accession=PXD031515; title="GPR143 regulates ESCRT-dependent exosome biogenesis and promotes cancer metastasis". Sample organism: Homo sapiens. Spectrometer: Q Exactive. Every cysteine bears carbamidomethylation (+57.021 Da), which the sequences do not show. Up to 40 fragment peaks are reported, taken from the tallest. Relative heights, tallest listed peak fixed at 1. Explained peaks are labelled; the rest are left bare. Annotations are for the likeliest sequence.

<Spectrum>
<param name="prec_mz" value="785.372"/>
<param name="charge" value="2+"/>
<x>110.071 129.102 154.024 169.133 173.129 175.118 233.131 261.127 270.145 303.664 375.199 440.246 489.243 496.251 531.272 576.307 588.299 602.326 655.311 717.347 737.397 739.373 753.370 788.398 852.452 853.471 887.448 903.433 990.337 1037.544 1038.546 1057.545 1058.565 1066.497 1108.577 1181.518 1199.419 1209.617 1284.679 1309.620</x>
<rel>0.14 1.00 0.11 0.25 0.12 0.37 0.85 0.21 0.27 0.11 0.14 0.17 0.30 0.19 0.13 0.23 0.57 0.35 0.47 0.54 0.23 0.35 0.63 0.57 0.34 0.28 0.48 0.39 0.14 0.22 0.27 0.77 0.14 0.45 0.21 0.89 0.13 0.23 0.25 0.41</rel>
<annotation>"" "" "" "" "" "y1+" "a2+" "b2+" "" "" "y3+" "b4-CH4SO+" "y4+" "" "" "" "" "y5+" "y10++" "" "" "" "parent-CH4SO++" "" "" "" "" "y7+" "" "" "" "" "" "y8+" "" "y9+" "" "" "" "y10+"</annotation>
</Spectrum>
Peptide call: M(+15.99)LKDYDWINAER, very high
Mods: oxidation on M1 | Explained intensity: 40% | Bond coverage: 8 of 11 | Organism: Homo sapiens | Stretches of unproven order: M1-L2, D6-W7, A10-E11